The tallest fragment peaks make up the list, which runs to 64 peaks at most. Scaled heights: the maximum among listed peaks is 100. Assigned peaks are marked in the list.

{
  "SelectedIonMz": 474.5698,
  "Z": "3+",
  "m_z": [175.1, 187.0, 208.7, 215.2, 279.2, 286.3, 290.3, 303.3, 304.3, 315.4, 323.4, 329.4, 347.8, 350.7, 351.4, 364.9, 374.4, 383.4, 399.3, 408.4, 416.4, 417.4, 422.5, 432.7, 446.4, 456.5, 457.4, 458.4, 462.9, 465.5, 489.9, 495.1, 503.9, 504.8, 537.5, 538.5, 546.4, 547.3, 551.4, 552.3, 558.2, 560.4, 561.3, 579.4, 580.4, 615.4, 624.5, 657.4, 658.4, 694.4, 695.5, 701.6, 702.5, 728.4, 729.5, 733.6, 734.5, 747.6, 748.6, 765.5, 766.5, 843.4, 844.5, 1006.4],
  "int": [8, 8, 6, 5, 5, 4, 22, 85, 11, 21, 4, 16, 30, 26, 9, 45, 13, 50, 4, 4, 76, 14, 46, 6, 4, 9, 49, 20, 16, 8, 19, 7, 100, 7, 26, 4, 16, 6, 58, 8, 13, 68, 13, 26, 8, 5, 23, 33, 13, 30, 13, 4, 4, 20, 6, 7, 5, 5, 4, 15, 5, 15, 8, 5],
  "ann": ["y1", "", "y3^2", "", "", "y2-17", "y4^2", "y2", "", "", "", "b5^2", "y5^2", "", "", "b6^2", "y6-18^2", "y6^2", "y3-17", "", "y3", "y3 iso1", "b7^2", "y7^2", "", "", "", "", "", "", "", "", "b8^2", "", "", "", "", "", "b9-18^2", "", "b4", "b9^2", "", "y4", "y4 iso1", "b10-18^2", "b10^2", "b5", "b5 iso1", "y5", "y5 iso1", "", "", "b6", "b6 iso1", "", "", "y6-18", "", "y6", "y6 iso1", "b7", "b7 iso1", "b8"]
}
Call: YHWAVADYLQR (very high, 99%)
Chemical formula: C67H92N18O17; Error: -0.9 ppm; Intensity explained: 73%; Bond coverage: 7 of 10; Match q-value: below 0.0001; Neutral mass: 1420.688 Da; Residues whose order the peaks leave open: Y1-A4

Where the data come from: Species in the dataset: Bathymodiolus thermophilus and Bathymodiolus azoricus. Conditions of this sample: material: gill tissue. Protein digestion was performed with trypsin. Fragments were measured at unit resolution, so match them within 0.5 m/z.